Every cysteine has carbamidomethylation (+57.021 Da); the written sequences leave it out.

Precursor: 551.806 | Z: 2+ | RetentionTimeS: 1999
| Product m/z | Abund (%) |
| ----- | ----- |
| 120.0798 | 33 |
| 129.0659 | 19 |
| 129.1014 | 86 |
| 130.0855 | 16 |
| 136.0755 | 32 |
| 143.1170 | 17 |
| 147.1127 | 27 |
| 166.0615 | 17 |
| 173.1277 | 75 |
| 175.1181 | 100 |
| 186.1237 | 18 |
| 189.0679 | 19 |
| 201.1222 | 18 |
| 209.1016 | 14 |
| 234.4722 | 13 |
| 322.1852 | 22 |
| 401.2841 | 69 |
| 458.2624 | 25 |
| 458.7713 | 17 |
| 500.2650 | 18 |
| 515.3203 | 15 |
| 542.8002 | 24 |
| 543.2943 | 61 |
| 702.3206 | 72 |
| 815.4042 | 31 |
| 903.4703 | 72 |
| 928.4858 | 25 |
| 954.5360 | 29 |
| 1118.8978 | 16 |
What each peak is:
- y1, 175.1181
- y3, 401.2841
- b2, 189.0679
- b6, 702.3206
- b7, 815.4042
- b8, 928.4858
- y8-NH3, 954.5360
- p-H2O++, 542.8002
- p-NH3++, 543.2943
Top hit: MGLREDLLR, probability 98%
Mods: none; Formula: C46H83N15O14S; Calculated mass: 1101.5965 Da; Explained intensity: 43%; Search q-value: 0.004; Residues the ladder does not order: M1-G2, L3-D6

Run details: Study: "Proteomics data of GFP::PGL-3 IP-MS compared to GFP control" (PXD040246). Taxonomy: Caenorhabditis elegans. Sample details: material: embryos; treatment: heat stress (26 °C); extract: GFP-Trap immunoprecipitation. Proteins were digested with trypsin. MS instrument: Orbitrap Exploris 480 | fragmentation: HCD.